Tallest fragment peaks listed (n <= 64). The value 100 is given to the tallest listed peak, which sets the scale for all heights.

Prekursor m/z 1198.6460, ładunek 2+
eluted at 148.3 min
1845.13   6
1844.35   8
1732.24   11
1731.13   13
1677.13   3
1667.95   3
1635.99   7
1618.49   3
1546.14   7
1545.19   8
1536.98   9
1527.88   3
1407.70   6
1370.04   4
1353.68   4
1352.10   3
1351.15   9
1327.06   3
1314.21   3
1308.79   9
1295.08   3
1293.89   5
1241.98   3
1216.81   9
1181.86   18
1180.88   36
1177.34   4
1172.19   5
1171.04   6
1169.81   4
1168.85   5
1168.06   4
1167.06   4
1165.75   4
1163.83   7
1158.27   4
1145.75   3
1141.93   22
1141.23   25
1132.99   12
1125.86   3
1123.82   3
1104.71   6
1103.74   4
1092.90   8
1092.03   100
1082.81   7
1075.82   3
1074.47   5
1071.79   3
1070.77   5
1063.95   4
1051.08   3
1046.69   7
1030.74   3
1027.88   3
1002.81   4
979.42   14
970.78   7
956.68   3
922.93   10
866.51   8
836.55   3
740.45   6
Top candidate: DVPQIIWH[Carbamidomethyl]GLPLTEAFLFSR
Chance of being right: 90%
Mods: carbamidomethylation on H8
Monoisotopic mass: 2395.2689 Da
Share of listed intensity explained: 59%
Bond coverage: 11 of 19
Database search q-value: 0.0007
From protein: Pyruvate dehydrogenase E1 component subunit alpha (pdhA, P60089)
Species: Staphylococcus aureus
Observed mass: 2395.277 Da
Residues whose order the peaks leave open: P3-Q4, P11-L12, T13-E14, A15-R20
Peaks accounted for:
y6	740.45
y8 +TE	970.78
y10 +PL	1180.88
y11 +L	1293.89
y12 +G	1351.15
y13 +H[Carbamidomethyl]	1545.19
y14 +W	1731.13
y15 +I	1844.35
y15²⁺	922.93
y16²⁺ +I	979.42
y18²⁺ +PQ	1092.03
y19²⁺ +V	1141.23
b8	1046.69
b9 +G	1103.74
b10 +L	1216.81
y10-NH3	1163.83
a9	1075.82
y10 iso1	1181.86
y11 iso1	1295.08
y12 iso1	1352.10
y13 iso1	1546.14
y14 iso1	1732.24

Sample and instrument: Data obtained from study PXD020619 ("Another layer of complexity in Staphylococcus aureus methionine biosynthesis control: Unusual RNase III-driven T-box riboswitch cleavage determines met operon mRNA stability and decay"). The sample was prepared from Staphylococcus aureus subsp. aureus str. Newman. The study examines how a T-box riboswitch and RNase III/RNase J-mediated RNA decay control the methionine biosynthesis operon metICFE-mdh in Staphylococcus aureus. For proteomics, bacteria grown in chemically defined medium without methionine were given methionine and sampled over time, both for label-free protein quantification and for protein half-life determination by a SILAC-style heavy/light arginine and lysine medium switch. Sample conditions: strain: Newman; material: cells; medium: chemically defined medium without methionine; treatment: methionine addition after methionine deprivation; dose: 10 mM methionine; time: 60 min after methionine addition; method: Orbitrap Elite, label-free. The proteins were cleaved with trypsin. For these spectra the fragmentation method was CID. Fragment m/z values are accurate only to about 0.5.